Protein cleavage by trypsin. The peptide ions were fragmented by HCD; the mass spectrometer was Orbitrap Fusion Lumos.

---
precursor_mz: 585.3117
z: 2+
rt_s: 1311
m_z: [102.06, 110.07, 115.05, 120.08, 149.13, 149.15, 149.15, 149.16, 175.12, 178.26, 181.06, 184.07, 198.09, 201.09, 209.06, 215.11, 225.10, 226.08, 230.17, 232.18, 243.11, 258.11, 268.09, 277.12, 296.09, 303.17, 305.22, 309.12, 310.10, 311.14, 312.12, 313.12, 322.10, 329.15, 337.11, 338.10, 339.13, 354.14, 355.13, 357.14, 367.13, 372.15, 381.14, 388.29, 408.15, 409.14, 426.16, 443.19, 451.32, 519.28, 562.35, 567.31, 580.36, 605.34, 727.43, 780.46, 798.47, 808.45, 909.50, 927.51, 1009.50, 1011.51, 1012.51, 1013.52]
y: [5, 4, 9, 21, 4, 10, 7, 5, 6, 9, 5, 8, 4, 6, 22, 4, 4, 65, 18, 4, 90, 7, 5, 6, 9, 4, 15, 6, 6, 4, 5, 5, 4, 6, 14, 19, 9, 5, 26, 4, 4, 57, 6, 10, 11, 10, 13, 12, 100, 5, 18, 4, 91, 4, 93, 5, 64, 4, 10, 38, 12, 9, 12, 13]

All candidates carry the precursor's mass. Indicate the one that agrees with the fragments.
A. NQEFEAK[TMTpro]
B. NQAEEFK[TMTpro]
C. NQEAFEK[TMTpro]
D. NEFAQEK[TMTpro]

Candidate C, NQEAFEK[TMTpro]. Per candidate, the matched b and y ions number 5 for A, 5 for B, 8 for C and 2 for D.

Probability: 0.99
Ions assigned:
451.32  y1
727.43  y3
580.36  y2
243.11  b2
226.08  b2-NH3
798.47  y4
372.15  b3
927.51  y5
355.13  b3-NH3
120.08  F immonium
562.35  y2-H2O
305.22  intact tag
426.16  b4-NH3
443.19  b4
909.50  y5-H2O
258.11  internal-QE
329.15  internal-QEA
201.09  internal-EA
277.12  internal-FE
354.14  b3-H2O
519.28  y6-H2O 2+
780.46  y4-H2O
102.06  E immonium
311.14  internal-QEA-H2O
225.10  b2-H2O
215.11  a2